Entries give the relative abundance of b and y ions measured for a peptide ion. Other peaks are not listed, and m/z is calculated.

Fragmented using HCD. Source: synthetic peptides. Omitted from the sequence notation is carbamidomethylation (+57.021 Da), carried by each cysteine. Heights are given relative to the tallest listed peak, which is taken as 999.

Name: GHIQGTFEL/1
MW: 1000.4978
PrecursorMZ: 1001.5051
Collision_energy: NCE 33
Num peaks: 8
195.088 999 b2
308.172 529 b3
436.230 155 b4
493.252 94 b5
594.299 105 b6
694.341 43 y6
741.368 70 b7
870.410 100 b8

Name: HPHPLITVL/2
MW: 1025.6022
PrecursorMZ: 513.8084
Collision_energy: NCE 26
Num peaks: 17
132.102 315 y1
231.170 484 y2
235.119 244 b2
291.661 121 b5^2
332.218 103 y3
348.203 360 b6^2
372.178 121 b3
398.727 999 b7^2
445.302 17 y4
448.261 274 b8^2
582.315 198 b5
655.439 49 y6
695.399 455 b6
792.498 40 y7
796.446 865 b7
889.551 41 y8
895.515 390 b8

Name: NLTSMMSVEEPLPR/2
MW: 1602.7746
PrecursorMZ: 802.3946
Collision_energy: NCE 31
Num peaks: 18
175.119 54 y1
228.134 493 b2
272.172 214 y2
329.182 177 b3
385.256 11 y3
416.214 47 b4
482.309 667 y4
547.254 57 b5
611.351 340 y5
678.295 42 b6
740.394 498 y6
839.462 324 y7
926.494 999 y8
1057.535 833 y9
1188.575 420 y10
1275.607 758 y11
1332.617 11 b12
1376.655 680 y12

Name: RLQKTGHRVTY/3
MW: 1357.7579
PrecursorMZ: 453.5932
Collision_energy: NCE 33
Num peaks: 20
182.081 304 y1
270.192 281 b2
283.129 138 y2
314.200 239 b5^2
338.182 254 y5^2
342.711 83 b6^2
366.693 95 y6^2
398.251 422 b3
411.241 157 b7^2
417.217 149 y7^2
481.264 151 y8^2
489.291 263 b8^2
526.346 702 b4
538.298 180 y4
589.349 98 b10^2
675.357 261 y5
684.415 72 b6
732.379 999 y6
833.426 592 y7
961.521 71 y8

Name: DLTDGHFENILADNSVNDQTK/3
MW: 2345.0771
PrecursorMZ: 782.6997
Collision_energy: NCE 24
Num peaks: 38
147.113 132 y1
229.118 156 b2
248.160 155 y2
330.166 45 b3
376.219 95 y3
445.193 18 b4
453.220 63 y8^2
491.246 167 y4
502.214 80 b5
510.733 42 y9^2
515.217 330 b9^2
546.252 116 y10^2
571.759 729 b10^2
602.794 163 y11^2
605.289 570 y5
628.301 286 b11^2
639.273 36 b6
659.336 18 y12^2
663.820 145 b12^2
704.357 474 y6
721.333 60 b13^2
778.355 31 b14^2
786.342 41 b7
791.389 445 y7
821.871 215 b15^2
905.432 300 y8
915.384 103 b8
1008.966 15 y18^2
1020.459 639 y9
1029.427 777 b9
1059.490 85 y19^2
1091.496 861 y10
1100.493 21 b20^2
1142.511 999 b10
1204.580 183 y11
1255.595 225 b11
1326.632 81 b12
1441.659 41 b13

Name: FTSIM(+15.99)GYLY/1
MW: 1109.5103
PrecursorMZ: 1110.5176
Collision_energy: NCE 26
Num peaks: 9
249.123 73 b2
295.165 55 y2
336.155 58 b3
596.275 538 b5
662.285 679 y5
775.370 214 y6
816.360 999 b7
862.401 204 y7
929.444 802 b8

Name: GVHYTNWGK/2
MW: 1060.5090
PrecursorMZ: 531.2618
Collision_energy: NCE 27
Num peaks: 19
147.113 40 y1
157.097 18 b2
204.134 72 y2
294.156 188 b3
384.687 1 y6^2
390.214 35 y3
429.698 2 b7^2
453.217 999 y7^2
457.219 38 b4
458.209 12 b8^2
502.751 27 y8^2
504.257 27 y4
558.267 15 b5
605.304 105 y5
672.310 20 b6
768.367 225 y6
858.389 18 b7
905.426 53 y7
915.411 19 b8

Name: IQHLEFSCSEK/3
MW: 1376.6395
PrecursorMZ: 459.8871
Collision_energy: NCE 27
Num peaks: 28
147.113 177 y1
182.097 7 y3^2
190.108 15 b3^2
242.150 54 b2
246.650 27 b4^2
262.113 53 y4^2
276.155 76 y2
305.629 124 y5^2
311.171 285 b5^2
363.187 349 y3
379.163 121 y6^2
379.209 491 b3
384.706 58 b6^2
428.222 45 b7^2
492.293 148 b4
500.226 5 y8^2
523.218 514 y4
551.753 5 b9^2
568.756 305 y9^2
610.250 999 y5
616.274 52 b10^2
621.336 465 b5
632.785 280 y10^2
757.319 666 y6
768.404 91 b6
855.436 24 b7
886.361 238 y7
999.445 213 y8

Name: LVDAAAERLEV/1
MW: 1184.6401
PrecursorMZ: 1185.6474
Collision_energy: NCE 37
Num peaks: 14
213.160 132 b2
328.187 418 b3
399.224 222 b4
470.261 158 b5
516.314 252 y4
541.298 81 b6
645.357 36 y5
670.341 54 b7
716.394 49 y6
787.431 39 y7
826.442 194 b8
858.468 999 y8
973.495 49 y9
1068.568 94 b10

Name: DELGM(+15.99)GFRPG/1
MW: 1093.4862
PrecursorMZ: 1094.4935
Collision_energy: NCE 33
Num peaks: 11
173.092 628 y2
245.077 404 b2
329.193 290 y3
358.161 222 b3
415.182 672 b4
476.262 218 y4
533.283 999 y5
562.218 160 b5
850.424 541 y8
922.409 288 b8
979.467 727 y9

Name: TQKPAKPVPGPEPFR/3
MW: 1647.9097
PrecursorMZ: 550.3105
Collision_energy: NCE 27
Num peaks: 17
175.119 113 y1
230.114 484 b2
323.171 130 y5^2
358.208 66 b3
400.208 999 y7^2
419.240 90 y3
425.761 264 b8^2
502.798 57 b10^2
562.317 51 y10^2
645.336 181 y5
646.362 923 y12^2
654.393 57 b6
702.357 172 y6
710.409 444 y13^2
799.410 524 y7
850.515 230 b8
995.531 110 y9

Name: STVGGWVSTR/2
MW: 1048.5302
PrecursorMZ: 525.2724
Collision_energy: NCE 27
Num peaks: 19
175.119 14 y1
189.087 202 b2
276.167 16 y2
288.155 19 b3
324.677 5 y5^2
345.177 38 b4
353.188 11 y6^2
363.199 122 y3
381.698 3 y7^2
402.198 8 b5
431.233 174 y8^2
462.267 175 y4
481.756 16 y9^2
588.278 13 b6
648.346 108 y5
687.346 11 b7
705.368 256 y6
762.389 999 y7
861.458 398 y8